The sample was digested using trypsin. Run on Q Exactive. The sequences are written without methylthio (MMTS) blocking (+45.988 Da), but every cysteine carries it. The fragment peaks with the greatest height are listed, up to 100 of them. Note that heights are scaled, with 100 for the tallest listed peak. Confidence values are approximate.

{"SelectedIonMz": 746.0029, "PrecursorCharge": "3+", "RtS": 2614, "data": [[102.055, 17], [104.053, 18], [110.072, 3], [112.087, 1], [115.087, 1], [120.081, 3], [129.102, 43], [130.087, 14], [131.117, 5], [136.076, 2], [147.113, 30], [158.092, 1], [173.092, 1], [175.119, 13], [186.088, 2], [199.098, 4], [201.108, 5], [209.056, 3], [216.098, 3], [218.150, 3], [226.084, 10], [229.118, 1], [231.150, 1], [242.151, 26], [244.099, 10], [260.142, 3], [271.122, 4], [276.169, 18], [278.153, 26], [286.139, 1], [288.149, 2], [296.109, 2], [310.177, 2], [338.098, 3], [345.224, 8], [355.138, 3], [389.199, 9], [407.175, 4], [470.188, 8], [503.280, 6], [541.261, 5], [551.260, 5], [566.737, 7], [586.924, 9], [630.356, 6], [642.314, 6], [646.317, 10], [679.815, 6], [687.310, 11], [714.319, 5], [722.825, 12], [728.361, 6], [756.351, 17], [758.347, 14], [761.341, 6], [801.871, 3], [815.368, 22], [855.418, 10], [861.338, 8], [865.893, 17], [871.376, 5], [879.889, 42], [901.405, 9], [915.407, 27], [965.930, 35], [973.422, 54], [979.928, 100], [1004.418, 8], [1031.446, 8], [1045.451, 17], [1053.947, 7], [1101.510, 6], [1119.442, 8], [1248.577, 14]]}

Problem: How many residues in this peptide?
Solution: The peptide has 19 residues.

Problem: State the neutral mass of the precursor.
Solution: A neutral mass of 2234.987 Da follows from (m/z − 1.00728) × 3.

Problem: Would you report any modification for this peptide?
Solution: No reportable modification.

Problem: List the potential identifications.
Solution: MREAEEDRDLQAANEAEMK (confidence 99%)

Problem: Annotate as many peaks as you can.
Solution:
102.055,Imm-E
104.053,Imm-M
112.087,Imm-R-NH3
129.102,y1-H2O
130.087,y1-NH3
147.113,y1
158.092,int AN-CO
186.088,int AN
229.118,int DL
260.142,y2-H2O
271.122,b2-NH3
278.153,y2
288.149,b2
389.199,a3
566.737,b9^2+
679.815,y12-NH3^2+
687.310,b11^2+
714.319,b12-NH3^2+
722.825,b12^2+
758.347,b13^2+
815.368,b14^2+
861.338,b7
865.893,y15-H2O^2+
871.376,b15-NH3^2+
879.889,b15^2+
901.405,y16-H2O^2+
915.407,b16^2+
965.930,y17-H2O^2+
979.928,b17^2+
1045.451,b18^2+
Probably co-isolated: IQFKPDDGTTPDR, charge 2, m/z 745.37; its peaks: y1 175.119, b2 242.151, y6 646.317, y7 761.341, y9 973.422, y10 1101.510, y11 1248.577